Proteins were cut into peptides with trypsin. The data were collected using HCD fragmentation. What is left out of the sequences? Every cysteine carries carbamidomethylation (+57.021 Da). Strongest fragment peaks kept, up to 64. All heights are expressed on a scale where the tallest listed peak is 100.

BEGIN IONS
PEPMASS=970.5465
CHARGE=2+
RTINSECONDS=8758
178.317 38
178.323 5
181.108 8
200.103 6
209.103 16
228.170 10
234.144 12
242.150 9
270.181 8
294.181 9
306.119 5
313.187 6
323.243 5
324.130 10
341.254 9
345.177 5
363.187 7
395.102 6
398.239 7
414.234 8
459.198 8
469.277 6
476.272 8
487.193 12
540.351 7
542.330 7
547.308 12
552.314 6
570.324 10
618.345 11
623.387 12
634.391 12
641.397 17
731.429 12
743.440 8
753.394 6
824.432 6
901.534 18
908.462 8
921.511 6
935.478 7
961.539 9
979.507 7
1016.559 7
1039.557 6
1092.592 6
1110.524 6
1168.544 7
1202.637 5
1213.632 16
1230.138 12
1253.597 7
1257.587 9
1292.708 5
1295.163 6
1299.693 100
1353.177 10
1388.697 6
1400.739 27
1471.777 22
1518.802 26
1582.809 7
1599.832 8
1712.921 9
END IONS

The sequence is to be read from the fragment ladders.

The precursor has m/z 970.5465 and charge 2+, which gives a neutral mass of 1939.078 Da.

y ions, from the C-terminus, starting at water plus a proton (19.018):
y2 234.144: +215.126 = tentatively K + S, order unknown
y3 363.187: +129.043 = E
y4 476.272: +113.085 = L/I
y5 547.308: +71.036 = A
y6 618.345: +71.037 = A
y7 731.429: +113.084 = L/I
y9 901.534: +170.105 = tentatively A + V, or G + L/I, order unknown
y10 1016.559: +115.025 = D
y11 1202.637: +186.078 = W
y12 1299.693: +97.056 = P
y13 1400.739: +101.046 = T
y14 1471.777: +71.038 = A
y15 1599.832: +128.055 = Q
y16 1712.921: +113.089 = L/I
MH+ - last y ion: 227.16 = tentatively K + V, order unknown

We read the b series from the N-terminus, starting from a proton (1.007):
b2 228.170: +227.163 = tentatively K + V, order unknown
b3 341.254: +113.084 = L/I
b5 540.351: +199.097 = tentatively A + Q, order unknown
b6 641.397: +101.046 = T
b 1039.557: +398.160 = a gap (residues unknown)

Result: [gap 227.163]LQATPWD[gap 170.105]LAALE[gap 215.126], incomplete where a mass is shown. I and L are not distinguished.

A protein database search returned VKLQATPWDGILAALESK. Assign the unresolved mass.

The gap of 227.163 is VK, calculated 227.163.
The gap of 170.105 is GI, calculated 170.106.
The gap of 215.126 is SK, calculated 215.127.
Calculated mass 1939.078 Da; observed 1939.078 Da.

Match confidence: very high, 99%
Assignments:
234.144	y2
363.187	y3
476.272	y4
547.308	y5
618.345	y6
731.429	y7
901.534	y9
1016.559	y10
1202.637	y11
1299.693	y12
1400.739	y13
1471.777	y14
1599.832	y15
1712.921	y16
228.170	b2
341.254	b3
540.351	b5
641.397	b6
1039.557	b9
345.177	y3-H2O
1582.809	y15-NH3
323.243	b3-H2O
623.387	b6-H2O
961.539	precursor-H2O^2
200.103	int(QA)
242.150	int(LQ)
313.187	int(LQA)
414.234	int(LQAT)